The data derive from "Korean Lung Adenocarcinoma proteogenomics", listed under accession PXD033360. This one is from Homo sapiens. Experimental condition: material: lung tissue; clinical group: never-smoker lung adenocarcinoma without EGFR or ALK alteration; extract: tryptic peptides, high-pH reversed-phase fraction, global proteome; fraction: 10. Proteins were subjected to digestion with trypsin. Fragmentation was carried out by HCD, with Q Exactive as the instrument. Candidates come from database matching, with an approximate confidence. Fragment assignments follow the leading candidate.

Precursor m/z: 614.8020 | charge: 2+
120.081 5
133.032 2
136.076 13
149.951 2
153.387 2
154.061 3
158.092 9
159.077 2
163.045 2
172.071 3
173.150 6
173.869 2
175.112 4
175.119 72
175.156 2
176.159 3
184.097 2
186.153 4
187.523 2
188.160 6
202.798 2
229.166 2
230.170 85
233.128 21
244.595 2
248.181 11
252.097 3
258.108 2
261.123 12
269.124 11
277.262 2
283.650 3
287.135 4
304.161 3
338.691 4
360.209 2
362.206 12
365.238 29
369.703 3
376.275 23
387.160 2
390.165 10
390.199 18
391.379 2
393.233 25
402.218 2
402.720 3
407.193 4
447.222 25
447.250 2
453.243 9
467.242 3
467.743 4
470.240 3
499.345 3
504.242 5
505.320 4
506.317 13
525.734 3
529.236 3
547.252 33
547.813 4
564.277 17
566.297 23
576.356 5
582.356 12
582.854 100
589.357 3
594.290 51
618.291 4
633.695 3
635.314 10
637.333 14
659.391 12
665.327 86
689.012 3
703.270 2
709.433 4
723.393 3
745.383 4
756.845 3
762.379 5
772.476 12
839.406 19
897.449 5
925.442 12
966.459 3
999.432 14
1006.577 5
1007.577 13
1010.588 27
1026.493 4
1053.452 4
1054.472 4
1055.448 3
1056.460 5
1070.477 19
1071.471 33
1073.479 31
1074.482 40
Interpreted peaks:
120.081 → immonium F
136.076 → immonium Y
158.092 → y1-NH3
175.119 → y1
230.170 → intact tag
287.135 → y2-NH3
304.161 → y2
362.206 → a1
390.165 → int PYE
390.199 → b1
447.222 → b2
547.252 → y4-NH3
564.277 → y4
566.297 → a3
594.290 → b3
618.291 → y5-NH3
635.314 → y5
637.333 → a4
665.327 → b4
762.379 → b5
839.406 → y7
897.449 → a6
925.442 → b6
Sequences that fit:
  [+229.1629]-C[+57.0215]GFAPYER	99%
Chemical formula: C52[13C]4H82N13[15N]O15S | Species: Homo sapiens